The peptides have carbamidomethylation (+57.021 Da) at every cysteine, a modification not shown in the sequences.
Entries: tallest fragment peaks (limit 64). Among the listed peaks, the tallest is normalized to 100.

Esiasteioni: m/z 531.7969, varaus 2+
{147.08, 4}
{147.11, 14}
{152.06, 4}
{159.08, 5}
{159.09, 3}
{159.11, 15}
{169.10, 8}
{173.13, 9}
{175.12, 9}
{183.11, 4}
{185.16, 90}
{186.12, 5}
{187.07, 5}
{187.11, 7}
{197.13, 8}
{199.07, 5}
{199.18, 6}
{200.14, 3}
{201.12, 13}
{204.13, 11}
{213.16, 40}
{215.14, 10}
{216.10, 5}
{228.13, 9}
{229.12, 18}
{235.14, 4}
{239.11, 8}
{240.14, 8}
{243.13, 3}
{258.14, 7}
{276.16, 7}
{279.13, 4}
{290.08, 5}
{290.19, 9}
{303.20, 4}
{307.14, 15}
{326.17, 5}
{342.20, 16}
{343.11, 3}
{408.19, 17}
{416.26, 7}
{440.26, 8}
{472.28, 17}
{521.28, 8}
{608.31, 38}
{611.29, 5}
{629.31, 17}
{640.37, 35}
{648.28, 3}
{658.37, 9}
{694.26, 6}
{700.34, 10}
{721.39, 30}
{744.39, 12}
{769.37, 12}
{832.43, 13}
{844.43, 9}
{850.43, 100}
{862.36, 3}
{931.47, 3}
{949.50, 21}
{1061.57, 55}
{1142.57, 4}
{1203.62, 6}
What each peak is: 147.11 -> y1, 185.16 -> a2, 201.12 -> VE-CO internal, 213.16 -> b2, 215.14 -> EL-CO internal, 229.12 -> VE internal, 243.13 -> EL internal, 258.14 -> y2-H2O, 276.16 -> y2, 342.20 -> b3, 608.31 -> y5, 640.37 -> b6, 721.39 -> y6, 832.43 -> y7-H2O, 850.43 -> y7, 949.50 -> y8
Best candidate: LVELANFEK (confident, 99%)
Mods: none | Calculated mass: 1061.5757 Da | Share of listed intensity explained: 53% | Backbone bonds with an ion: 7 of 8 | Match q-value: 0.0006 | Neutral mass: 1061.579 Da | Stretches of unproven order: A5-N6

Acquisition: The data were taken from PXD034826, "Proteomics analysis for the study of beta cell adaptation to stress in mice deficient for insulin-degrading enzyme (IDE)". Organism(s): Mus musculus. Conditions of this sample: strain: NOD; material: pancreatic islets. Protease: trypsin. Source instrument: timsTOF. The peak lists were processed by MaxQuant, which moves fragments of known charge to their 1+ m/z.